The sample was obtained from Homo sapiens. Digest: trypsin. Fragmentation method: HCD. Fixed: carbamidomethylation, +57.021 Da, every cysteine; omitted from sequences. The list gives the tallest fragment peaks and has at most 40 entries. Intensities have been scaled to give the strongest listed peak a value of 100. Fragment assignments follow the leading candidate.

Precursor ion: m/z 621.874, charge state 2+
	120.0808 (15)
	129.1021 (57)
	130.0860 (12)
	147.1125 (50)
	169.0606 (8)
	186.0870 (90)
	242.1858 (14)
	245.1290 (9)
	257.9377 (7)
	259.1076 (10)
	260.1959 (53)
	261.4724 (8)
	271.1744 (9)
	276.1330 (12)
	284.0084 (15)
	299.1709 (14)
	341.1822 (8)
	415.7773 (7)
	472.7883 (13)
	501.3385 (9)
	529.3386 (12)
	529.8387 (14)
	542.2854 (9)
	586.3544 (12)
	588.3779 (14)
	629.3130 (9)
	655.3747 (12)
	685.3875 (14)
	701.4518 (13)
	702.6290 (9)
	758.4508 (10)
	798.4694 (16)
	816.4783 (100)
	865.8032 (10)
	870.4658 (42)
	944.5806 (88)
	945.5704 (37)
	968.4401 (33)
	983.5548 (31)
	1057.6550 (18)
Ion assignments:
y1 +K 147.1125
y2 +L 260.1959
y4 +QI 501.3385
y5 +S 588.3779
y6 +L 701.4518
y7 +D 816.4783
y8 +K 944.5806
y8(2+) 472.7883
y9 +I 1057.6550
y9(2+) 529.3386
y10(2+) +N 586.3544
b2 +AN 186.0870
b3 +I 299.1709
b5 +KD 542.2854
b6 +L 655.3747
b8 +SQ 870.4658
b9 +I 983.5548
y1-H2O 129.1021
y1-NH3 130.0860
y2-H2O 242.1858
y7-H2O 798.4694
b2-NH3 169.0606
a3 271.1744
y9(2+) iso1 529.8387
Peptide matches:
  ANIKDLSQILK	99%
Mods: none
Calculated monoisotopic mass: 1241.7343 Da
Matched intensity: 77%
Backbone bonds with an ion: 10 of 10
Organism: Homo sapiens
Order taken from the database: none